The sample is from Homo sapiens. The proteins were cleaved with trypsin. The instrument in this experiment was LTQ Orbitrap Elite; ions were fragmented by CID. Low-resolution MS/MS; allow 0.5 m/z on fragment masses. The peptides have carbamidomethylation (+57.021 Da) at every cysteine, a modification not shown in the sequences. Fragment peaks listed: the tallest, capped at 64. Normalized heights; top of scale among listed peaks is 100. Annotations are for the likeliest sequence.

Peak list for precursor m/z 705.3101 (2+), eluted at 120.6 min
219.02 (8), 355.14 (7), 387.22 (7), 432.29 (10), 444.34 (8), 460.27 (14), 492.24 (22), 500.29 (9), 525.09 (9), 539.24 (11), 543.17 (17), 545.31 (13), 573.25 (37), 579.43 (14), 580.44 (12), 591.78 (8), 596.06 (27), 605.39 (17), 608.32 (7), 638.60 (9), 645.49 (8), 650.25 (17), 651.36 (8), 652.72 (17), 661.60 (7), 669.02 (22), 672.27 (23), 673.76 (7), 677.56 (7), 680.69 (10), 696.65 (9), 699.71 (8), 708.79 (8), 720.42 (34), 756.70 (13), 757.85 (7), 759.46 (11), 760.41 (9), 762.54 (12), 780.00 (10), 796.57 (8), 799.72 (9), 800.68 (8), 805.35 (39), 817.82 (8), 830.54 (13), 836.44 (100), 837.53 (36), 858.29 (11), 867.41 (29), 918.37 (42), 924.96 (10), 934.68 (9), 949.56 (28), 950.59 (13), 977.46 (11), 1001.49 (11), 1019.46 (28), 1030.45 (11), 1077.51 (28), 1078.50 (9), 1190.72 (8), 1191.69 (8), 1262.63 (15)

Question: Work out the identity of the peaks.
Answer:
ion	m/z
y2	219.02
y5	492.24
y6	605.39
y7	720.42
y8	867.41
y9	1030.45
b4	543.17
b6	805.35
b7	918.37
b8	1019.46
b5-H2O	672.27
b8-H2O	1001.49

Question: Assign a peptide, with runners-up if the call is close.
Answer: ESYYFDLTDGLS
Probability correct: 0.99

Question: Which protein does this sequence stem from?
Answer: Kininogen-1 (KNG1, P01042), residues 633 to 644.

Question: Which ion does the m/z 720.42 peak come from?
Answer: Ion y7 is the peak at m/z 720.42: the last 7 residues (DLTDGLS), charge 1+.